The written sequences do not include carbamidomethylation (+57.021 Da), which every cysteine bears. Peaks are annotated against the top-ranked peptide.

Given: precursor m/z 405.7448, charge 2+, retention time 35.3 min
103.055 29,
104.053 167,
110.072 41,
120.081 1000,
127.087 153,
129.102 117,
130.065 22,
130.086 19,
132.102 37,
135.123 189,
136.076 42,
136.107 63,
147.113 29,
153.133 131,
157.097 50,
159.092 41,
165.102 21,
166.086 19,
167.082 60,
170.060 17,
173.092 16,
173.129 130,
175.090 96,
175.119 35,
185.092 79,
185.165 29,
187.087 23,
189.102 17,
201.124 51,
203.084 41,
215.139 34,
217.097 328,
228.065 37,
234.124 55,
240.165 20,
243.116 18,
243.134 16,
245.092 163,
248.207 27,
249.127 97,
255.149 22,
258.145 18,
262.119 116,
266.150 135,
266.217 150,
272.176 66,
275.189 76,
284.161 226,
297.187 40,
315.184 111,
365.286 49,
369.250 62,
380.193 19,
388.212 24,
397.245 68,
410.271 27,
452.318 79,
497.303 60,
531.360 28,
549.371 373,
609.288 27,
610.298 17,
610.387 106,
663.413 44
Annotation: 153.133 is y1 +K(+6) | 266.217 is y2 +L | 365.286 is y3 +V | 452.318 is y4 +S | 549.371 is y5 +P | 275.189 is y5^2 | 663.413 is y6 +N | 262.119 is b2 +FN | 135.123 is y1-18 | 136.107 is y1-17 | 248.207 is y2-18 | 531.360 is y5-18 | 245.092 is b2-17 | 234.124 is a2 | 157.097 is int. PS-28 | 167.082 is int. PS-18 | 185.092 is int. PS | 266.150 is int. PSV-18 | 284.161 is int. PSV | 397.245 is int. PSVL | 120.081 is imm. F
ID: FNPSVLK(+6)
Est. probability: 99%
Runners-up: -
Elemental formula: C32[13C]6H61N9O10; Theoretical neutral mass: 809.4743 Da; Precursor error: +1.0 ppm; Explained intensity: 57%; Bond coverage: 6 of 6; Measured neutral mass: 809.475 Da

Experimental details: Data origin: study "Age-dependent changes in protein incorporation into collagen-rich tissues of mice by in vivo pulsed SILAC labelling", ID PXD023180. Taxon: Mus musculus. Recorded for this sample: treatment: pulsed SILAC heavy lysine diet. Proteins were subjected to digestion with trypsin. Ions fragmented via HCD.